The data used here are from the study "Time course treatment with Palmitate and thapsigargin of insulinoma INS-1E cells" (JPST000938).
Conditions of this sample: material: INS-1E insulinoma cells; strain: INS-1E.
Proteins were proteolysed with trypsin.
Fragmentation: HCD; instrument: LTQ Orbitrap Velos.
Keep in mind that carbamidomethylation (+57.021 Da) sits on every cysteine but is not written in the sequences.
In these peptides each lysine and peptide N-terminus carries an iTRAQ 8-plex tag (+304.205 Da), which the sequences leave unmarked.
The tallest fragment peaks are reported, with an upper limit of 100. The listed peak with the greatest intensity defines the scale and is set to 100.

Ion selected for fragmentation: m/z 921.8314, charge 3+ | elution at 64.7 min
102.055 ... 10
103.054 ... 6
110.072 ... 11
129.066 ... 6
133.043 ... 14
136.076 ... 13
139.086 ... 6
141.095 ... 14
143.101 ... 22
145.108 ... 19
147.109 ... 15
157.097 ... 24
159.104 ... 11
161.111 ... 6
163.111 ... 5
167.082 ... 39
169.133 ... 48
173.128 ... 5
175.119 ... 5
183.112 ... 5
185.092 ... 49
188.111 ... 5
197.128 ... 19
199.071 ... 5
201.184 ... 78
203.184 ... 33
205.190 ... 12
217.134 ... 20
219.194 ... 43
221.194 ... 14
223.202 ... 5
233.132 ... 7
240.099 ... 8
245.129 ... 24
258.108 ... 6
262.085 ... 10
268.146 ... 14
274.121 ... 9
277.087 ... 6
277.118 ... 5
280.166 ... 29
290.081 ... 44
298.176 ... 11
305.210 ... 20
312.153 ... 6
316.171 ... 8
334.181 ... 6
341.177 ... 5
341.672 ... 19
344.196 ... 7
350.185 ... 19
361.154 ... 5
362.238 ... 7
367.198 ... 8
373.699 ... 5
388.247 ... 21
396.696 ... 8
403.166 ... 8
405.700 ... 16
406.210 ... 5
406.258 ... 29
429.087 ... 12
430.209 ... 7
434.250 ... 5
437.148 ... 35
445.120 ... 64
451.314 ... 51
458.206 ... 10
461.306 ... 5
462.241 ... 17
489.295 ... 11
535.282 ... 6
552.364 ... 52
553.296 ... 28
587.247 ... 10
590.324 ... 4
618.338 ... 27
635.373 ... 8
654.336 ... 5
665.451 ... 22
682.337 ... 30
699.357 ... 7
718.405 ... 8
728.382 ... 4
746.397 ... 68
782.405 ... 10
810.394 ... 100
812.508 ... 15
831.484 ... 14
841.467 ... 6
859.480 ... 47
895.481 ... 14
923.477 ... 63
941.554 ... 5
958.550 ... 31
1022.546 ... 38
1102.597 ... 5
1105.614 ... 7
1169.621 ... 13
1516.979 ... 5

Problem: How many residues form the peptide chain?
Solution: Residues: 18.

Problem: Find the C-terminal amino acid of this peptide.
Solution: Lysine (K).

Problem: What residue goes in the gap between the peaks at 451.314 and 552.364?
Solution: It works out to 101.050, which fits threonine (T) (residue mass 101.048).

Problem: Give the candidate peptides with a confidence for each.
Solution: TM[Oxidation]EQIVFPVPSICEFLTK - confident

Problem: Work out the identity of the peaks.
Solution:
Imm-E	102.055
Imm-C(cam)	133.043
int. PSI-H2O	280.166
int. PSI	298.176
whole tag	305.210
int. VFP	344.196
int. SIC	361.154
int. ICE	403.166
b1	406.258
int. CEF	437.148
y1	451.314
int. PSIC	458.206
b2-CH4SO	489.295
b2-H2O	535.282
y2	552.364
b2	553.296
int. PSICE	587.247
b3-CH4SO	618.338
a3	654.336
y3	665.451
b3	682.337
b4-CH4SO	746.397
a4	782.405
b4	810.394
y4	812.508
b5-CH4SO	859.480
a5	895.481
b5	923.477
y5	941.554
b6-CH4SO	958.550
b6	1022.546
b7-CH4SO	1105.614
b7	1169.621

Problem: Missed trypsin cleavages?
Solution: The peptide contains none.

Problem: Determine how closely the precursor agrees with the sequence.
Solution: The m/z calculates to 921.8356, so the error is -4.5 ppm.

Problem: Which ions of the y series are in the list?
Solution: y1, y2, y3, y4 and y5.